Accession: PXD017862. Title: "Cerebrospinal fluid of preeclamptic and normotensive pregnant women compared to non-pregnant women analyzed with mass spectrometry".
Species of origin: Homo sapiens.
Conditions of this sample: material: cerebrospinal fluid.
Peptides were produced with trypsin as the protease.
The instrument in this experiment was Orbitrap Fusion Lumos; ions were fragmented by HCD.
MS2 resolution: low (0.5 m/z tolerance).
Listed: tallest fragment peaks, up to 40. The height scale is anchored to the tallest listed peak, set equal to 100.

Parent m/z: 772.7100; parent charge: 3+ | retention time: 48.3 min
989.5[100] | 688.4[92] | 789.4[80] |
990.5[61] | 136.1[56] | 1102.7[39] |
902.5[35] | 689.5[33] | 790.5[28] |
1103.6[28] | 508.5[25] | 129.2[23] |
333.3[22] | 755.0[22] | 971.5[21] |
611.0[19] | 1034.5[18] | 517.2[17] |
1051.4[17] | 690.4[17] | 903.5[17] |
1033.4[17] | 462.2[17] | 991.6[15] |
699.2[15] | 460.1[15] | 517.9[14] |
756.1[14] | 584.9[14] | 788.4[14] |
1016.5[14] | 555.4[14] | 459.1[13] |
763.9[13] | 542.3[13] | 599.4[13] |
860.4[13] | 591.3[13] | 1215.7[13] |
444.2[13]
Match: QSNNKYAASSYLSLTPEQ[+0.9840]WK [0.98]
Monoisotopic mass: 2315.1070 Da; Precursor error: +0.5 ppm; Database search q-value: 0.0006
Annotated peaks: y(8) = 989.5 | y(5) = 688.4 | y(6) = 789.4 | y(8) isotope = 990.5 | imm. Y = 136.1 | y(9) = 1102.7 | y(7) = 902.5 | y(5) isotope = 689.5 | y(6) isotope = 790.5 | y(9) isotope = 1103.6 | y(1)-H2O = 129.2 | y(2) = 333.3 | y(8)-H2O = 971.5 | b(10)-NH3 = 1034.5 | b(10)-H2O++ = 517.2 | b(10) or y(18)++ = 1051.4 | y(7) isotope = 903.5 | b(10)-H2O = 1033.4 | y(3) = 462.2 | b(7)-H2O = 788.4 | b(8)-NH3 = 860.4 | y(4) = 591.3 | b(4) = 444.2